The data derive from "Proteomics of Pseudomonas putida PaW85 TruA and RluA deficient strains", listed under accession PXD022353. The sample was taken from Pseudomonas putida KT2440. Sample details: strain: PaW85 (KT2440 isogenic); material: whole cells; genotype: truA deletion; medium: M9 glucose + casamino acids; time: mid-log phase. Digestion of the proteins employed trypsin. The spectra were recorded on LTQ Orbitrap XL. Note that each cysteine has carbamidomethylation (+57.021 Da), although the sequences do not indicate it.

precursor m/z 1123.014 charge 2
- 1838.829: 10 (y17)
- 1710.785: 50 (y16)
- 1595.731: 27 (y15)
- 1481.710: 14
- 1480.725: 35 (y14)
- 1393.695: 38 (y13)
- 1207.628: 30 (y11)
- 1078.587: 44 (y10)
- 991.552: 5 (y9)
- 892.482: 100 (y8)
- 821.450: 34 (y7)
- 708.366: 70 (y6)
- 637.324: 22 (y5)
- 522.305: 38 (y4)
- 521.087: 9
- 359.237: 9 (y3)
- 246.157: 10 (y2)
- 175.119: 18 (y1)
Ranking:
  FASTQDDSGEQ(deam)SVALADYLAR, high, 99%
Formula: C95H145N25O38
Share of listed intensity explained: 96%
From protein: Chaperone protein HtpG (htpG, Q88FB9)
Position in protein: 408-428
Taxon: Pseudomonas putida
Observed mass: 2244.013 Da
Residues the ladder does not order: F1-T4, G9-E10